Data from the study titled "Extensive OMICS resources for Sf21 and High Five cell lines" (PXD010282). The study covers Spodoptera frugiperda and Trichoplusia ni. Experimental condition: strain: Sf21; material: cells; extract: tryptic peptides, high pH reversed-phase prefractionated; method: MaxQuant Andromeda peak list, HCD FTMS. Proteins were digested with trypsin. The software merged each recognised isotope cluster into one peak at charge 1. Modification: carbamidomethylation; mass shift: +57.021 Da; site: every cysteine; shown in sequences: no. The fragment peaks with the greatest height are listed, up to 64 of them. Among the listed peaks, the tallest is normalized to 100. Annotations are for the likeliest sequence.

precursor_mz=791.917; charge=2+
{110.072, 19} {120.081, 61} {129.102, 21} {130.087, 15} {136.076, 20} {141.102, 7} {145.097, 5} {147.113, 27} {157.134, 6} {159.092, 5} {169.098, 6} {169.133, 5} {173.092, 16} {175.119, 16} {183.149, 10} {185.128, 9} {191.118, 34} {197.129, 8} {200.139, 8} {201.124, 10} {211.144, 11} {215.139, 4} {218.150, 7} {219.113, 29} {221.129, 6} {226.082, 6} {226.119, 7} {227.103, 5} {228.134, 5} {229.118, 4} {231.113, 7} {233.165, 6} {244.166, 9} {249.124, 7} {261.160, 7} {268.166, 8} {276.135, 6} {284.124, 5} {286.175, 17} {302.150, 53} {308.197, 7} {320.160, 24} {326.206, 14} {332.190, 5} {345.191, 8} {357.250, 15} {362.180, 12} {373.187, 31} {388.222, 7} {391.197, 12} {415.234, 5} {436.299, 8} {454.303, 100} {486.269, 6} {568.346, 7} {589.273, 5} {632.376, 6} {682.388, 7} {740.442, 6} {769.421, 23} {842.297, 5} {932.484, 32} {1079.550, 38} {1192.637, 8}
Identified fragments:
y1 +K	147.113
y3 +PL	357.250
y4 +P	454.303
y5 +N	568.346
y6 +N	682.388
y7 +S	769.421
y8 +Y	932.484
y9 +F	1079.550
y10 +L	1192.637
b2 +AF	219.113
b3 +T	320.160
b4 +A	391.197
y1-H2O	129.102
y1-NH3	130.087
b3-H2O	302.150
b4-H2O	373.187
b5-H2O	486.269
a2	191.118
int TA-CO	145.097
int AL-CO	157.134
int TA	173.092
int PL-CO	183.149
int AL	185.128
int PL	211.144
int FT-CO	221.129
int FT-H2O	231.113
int LF-CO	233.165
int FT	249.124
int LF	261.160
int TAL-H2O	268.166
int TAL	286.175
int PPL	308.197
F immonium	120.081
Y immonium	136.076
Assignment: AFTALFYSNNPPLK, 0.99
Modified residues: none
Theoretical neutral mass: 1581.8191 Da
Explained intensity: 75%
Measured neutral mass: 1581.819 Da